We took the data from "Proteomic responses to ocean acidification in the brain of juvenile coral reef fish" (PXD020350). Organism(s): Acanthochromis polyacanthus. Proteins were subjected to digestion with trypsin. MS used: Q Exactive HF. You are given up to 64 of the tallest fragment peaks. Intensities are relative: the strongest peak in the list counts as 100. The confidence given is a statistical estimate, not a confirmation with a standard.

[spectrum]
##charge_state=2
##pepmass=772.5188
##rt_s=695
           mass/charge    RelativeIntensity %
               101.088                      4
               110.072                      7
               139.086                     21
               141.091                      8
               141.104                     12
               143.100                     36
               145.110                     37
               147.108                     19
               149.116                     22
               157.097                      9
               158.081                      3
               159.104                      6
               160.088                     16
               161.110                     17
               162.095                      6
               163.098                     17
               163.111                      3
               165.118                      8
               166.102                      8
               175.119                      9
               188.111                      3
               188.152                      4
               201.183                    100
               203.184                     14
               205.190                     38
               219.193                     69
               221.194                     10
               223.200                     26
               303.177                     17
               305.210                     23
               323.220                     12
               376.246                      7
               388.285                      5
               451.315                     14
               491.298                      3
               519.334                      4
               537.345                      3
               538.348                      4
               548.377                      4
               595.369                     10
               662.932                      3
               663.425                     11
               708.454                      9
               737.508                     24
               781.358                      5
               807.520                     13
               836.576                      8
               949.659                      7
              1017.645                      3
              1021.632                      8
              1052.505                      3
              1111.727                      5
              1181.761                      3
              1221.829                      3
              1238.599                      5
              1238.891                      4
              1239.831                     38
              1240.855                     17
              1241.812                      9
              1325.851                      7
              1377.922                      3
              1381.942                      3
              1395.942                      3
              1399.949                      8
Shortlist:
  [iTRAQ8plex]-K[iTRAQ8plex]VLAVIHR [probable, 90%]
Molecular formula: C57[13C]14H126N20[15N]2O15
Mass error: +3.0 ppm
Share of listed intensity explained: 13%
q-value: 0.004
Species: Acanthochromis polyacanthus
Observed mass: 1543.023 Da
Order taken from the database: A4-H7
Ions assigned:
immonium H	110.07
y1	175.12
intact tag	305.21
y5	595.37
y6	708.45
b1	737.51
y7	807.52
b2	836.58
b3	949.66